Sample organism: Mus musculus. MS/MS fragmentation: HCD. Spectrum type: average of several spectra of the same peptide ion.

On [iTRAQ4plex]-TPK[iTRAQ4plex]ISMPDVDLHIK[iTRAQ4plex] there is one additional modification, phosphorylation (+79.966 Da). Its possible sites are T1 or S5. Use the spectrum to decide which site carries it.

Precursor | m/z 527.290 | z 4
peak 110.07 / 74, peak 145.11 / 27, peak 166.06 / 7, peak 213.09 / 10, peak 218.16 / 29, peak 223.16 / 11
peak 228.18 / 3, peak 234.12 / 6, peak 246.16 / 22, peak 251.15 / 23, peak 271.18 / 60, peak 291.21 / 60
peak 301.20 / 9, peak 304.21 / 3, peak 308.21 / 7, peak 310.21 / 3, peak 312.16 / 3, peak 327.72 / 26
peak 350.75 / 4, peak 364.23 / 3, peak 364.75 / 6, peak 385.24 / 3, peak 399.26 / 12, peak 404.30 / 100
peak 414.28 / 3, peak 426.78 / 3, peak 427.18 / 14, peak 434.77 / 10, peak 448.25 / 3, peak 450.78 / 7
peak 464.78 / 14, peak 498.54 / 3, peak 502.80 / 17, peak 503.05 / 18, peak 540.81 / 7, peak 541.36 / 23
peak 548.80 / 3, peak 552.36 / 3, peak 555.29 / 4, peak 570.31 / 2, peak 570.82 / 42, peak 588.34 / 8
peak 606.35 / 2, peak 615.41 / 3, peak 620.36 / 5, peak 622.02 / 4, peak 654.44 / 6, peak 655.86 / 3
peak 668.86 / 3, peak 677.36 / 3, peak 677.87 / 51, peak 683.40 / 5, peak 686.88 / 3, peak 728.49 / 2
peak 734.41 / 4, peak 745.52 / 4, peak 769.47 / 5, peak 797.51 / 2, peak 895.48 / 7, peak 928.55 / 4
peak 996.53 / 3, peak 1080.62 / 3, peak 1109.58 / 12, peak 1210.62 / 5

[iTRAQ4plex]-TPK[iTRAQ4plex]IS[Phospho]MPDVDLHIK[iTRAQ4plex], with S5 as the site. A modification at S5 accounts for b(1) at 246.16, b(3) 2+ at 308.21 and b(4) 2+ at 364.75, whereas one at T1 does not.

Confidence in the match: 0.99
Peak annotations:
110.07  imm H
145.11  tag ion
213.09  int. PD
218.16  a(1)
223.16  int. LH-CO
246.16  b(1)
251.15  int. LH
271.18  y(3) 2+
291.21  y(1)
308.21  b(3) 2+
312.16  int. PDV
327.72  y(4) 2+
364.23  int. LHI
364.75  b(4) 2+
385.24  y(5) 2+
399.26  b(5)-H3PO4 2+
404.30  y(2)
427.18  int. PDVD
434.77  y(6) 2+
448.25  b(5) 2+
464.78  b(6)-H3PO4 2+
502.80  precursor-H3PO4 4+
503.05  precursor-H3PO4 4+ isotope
540.81  y(8) 2+
541.36  y(3)
570.82  b(8)-H3PO4 2+
620.36  b(9)-H3PO4 2+
654.44  y(4)
677.87  b(10)-H3PO4 2+
728.49  b(4)
734.41  b(11)-H3PO4 2+
769.47  y(5)
797.51  b(5)-H3PO4
895.48  b(5)
928.55  b(6)-H3PO4
1080.62  y(8)